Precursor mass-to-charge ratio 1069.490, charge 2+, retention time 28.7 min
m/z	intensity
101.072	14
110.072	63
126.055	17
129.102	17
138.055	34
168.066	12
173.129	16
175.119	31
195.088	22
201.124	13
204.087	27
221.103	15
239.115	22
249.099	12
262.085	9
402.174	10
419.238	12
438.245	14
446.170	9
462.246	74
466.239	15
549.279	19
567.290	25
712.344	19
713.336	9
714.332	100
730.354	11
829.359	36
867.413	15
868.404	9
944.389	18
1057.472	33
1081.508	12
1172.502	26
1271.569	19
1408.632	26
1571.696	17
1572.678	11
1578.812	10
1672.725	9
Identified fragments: y1 (175.119), y3 (462.246), y5 (714.332), y6 (829.359), y7 (944.389), y8 (1057.472), y9 (1172.502), y10 (1271.569), y11 (1408.632), y12 (1571.696), y13 (1672.725), b2 (201.124), b4 (466.239), b5 (567.290), b6 (730.354), b7 (867.413), b9 (1081.508), b5-H2O (549.279), b6-H2O (712.344), a2 (173.129), a4 (438.245), int. HT-H2O (221.103), int. HT (239.115), Q immonium (101.072), H immonium (110.072)
Plausible peptides:
- SIQHTYHVDIN[Deamidated]DHDWTR, 99%
Calculated mass: 2136.9613 Da; Backbone bonds with an ion: 12 of 16; Source protein: Semenogelin-2 (SEMG2, Q02383); Measured neutral mass: 2136.965 Da; Order not fixed by the main ion series: S1-I2, Q3-H4, H13-D14, W15-T16

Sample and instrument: The sample derives from Homo sapiens. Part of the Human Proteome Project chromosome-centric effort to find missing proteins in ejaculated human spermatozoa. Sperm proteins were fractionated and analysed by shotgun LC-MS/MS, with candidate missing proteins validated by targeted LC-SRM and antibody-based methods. The sample: material: ejaculated spermatozoa. Fragmentation was carried out by HCD.